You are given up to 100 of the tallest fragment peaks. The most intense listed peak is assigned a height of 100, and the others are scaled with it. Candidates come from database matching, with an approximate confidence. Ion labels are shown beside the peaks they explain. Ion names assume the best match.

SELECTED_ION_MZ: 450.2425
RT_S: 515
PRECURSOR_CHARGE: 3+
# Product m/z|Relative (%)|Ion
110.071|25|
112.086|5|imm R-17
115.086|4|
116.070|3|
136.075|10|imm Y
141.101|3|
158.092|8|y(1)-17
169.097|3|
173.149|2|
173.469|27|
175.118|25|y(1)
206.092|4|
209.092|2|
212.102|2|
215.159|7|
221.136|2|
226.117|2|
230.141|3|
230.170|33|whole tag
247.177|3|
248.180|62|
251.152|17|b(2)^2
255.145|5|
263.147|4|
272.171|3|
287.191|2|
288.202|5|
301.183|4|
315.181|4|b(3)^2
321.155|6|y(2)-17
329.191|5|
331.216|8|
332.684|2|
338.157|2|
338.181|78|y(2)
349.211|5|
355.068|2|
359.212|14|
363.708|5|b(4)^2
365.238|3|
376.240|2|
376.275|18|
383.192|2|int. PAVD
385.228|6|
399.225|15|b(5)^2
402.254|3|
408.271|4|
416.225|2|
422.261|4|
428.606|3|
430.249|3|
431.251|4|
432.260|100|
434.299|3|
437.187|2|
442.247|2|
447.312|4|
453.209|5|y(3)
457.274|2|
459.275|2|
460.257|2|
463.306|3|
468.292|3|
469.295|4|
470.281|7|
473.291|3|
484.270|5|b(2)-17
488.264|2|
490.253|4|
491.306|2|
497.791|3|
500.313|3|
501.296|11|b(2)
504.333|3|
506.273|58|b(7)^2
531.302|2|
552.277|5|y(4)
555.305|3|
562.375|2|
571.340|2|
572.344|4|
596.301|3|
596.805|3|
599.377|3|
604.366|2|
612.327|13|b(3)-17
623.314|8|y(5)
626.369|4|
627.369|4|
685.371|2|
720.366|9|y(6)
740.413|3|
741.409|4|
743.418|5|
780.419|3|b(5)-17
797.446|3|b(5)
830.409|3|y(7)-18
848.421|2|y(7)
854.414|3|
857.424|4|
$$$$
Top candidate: (+229.16)-RDQPAVDYR
Chance of being right: 0.99
Not ruled out: none in contention
Precursor mass error: -3.1 ppm; Matched intensity: 41%; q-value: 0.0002; From protein: SANT SWI3, ADA2, N-coR and TFIIIB'' DNA-binding domain-containing protein (CTHT_0072500, G0SFX6); Position in protein: 101-109; Taxon: Chaetomium thermophilum; Precursor neutral mass: 1347.706 Da; Order taken from the database: R1-D2

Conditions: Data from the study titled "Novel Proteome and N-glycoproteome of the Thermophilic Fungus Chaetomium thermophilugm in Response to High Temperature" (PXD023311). Sample from Thermochaetoides thermophila. Experimental condition: strain: CGMCC 3.17990; material: mycelium; medium: CCM medium; time: 3 days growth; temperature: 30, 50 and 55 °C mixed in one TMT set; fraction: 10. Enzyme: trypsin. Spectra were recorded on Q Exactive Plus using HCD fragmentation.